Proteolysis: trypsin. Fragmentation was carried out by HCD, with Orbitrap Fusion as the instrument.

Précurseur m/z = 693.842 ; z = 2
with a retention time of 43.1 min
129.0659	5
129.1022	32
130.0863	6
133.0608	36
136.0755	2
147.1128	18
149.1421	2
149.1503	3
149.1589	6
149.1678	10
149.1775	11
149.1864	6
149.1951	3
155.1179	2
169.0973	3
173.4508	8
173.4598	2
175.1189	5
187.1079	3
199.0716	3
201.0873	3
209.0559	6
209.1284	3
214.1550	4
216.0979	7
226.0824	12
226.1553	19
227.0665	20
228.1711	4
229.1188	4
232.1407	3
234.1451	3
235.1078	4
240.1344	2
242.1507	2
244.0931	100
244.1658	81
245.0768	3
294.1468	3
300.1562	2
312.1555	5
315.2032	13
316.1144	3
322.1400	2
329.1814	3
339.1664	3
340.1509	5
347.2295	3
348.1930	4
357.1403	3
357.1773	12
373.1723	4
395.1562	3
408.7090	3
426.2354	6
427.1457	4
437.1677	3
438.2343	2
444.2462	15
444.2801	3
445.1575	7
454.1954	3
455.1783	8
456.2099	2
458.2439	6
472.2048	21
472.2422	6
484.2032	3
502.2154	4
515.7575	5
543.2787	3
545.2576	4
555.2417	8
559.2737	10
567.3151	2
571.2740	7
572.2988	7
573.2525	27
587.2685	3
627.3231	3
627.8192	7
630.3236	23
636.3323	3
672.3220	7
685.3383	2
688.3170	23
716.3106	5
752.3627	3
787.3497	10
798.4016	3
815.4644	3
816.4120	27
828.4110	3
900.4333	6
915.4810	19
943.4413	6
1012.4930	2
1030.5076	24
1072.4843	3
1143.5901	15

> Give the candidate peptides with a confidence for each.
  DQLDVKEDEAPK 0.99

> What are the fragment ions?
m/z 129.1022: y1-H2O
m/z 130.0863: y1-NH3
m/z 147.1128: y1
m/z 169.0973: int. AP
m/z 201.0873: int. EA
m/z 214.1550: int. QL-CO
m/z 216.0979: a2
m/z 226.0824: b2-H2O
m/z 226.1553: y2-H2O
m/z 227.0665: b2-NH3
m/z 228.1711: int. VK
m/z 229.1188: int. LD
m/z 242.1507: int. QL
m/z 244.0931: b2
m/z 244.1658: y2
m/z 245.0768: int. ED
m/z 315.2032: y3
m/z 316.1144: int. DEA
m/z 329.1814: a3
m/z 339.1664: b3-H2O
m/z 340.1509: b3-NH3
m/z 357.1773: b3
m/z 373.1723: int. KED
m/z 408.7090: y7++
m/z 426.2354: y4-H2O
m/z 444.2462: y4
m/z 445.1575: int. EDEA
m/z 454.1954: b4-H2O
m/z 455.1783: b4-NH3
m/z 458.2439: y8++
m/z 472.2048: b4
m/z 472.2422: int. DVKE
m/z 502.2154: int. KEDE
m/z 515.7575: y9++
m/z 543.2787: a5
m/z 559.2737: y5
m/z 571.2740: b5
m/z 572.2988: y10++
m/z 627.3231: y11-H2O++
m/z 627.8192: y11-NH3++
m/z 636.3323: y11++
m/z 688.3170: y6
m/z 798.4016: y7-H2O
m/z 816.4120: y7
m/z 828.4110: b7
m/z 915.4810: y8
m/z 943.4413: b8
m/z 1012.4930: y9-H2O
m/z 1030.5076: y9
m/z 1072.4843: b9
m/z 1143.5901: y10

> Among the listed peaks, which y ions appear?
y1, y2, y3, y4, y5, y6, y7, y8, y9, y10 and y11.